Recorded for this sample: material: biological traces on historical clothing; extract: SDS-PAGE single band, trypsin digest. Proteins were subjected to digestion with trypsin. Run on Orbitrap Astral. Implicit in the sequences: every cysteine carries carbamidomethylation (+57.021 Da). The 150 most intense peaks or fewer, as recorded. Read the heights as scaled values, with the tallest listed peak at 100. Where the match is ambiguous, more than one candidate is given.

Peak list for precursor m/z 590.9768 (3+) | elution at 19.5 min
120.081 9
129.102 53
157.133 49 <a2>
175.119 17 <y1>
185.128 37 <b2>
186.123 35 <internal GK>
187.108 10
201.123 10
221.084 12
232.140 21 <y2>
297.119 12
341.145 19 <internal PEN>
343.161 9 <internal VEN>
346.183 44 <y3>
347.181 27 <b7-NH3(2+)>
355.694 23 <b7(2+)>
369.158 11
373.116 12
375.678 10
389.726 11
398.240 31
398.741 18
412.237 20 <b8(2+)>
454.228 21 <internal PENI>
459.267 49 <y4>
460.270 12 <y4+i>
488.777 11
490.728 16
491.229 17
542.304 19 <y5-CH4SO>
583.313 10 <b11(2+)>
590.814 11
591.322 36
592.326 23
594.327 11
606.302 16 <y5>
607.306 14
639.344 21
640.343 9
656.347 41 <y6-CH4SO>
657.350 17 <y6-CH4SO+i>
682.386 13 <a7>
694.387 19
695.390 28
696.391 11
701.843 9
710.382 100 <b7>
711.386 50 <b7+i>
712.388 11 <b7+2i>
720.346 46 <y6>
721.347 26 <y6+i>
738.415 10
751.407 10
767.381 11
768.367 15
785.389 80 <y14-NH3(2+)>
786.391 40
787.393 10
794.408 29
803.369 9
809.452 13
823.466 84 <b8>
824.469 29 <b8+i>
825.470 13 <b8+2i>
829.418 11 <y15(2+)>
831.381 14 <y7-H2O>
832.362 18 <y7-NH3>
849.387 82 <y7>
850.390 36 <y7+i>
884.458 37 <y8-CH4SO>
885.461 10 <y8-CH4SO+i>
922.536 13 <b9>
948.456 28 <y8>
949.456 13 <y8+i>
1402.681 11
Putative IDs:
1) IAGKPENIVENM(ox)INGR [99%]
Formula: C74H127N23O25S
Monoisotopic mass: 1769.9094 Da
Precursor error: -0.5 ppm
Cleavages seen: 11 of 15
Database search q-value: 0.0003
Neutral mass: 1769.909 Da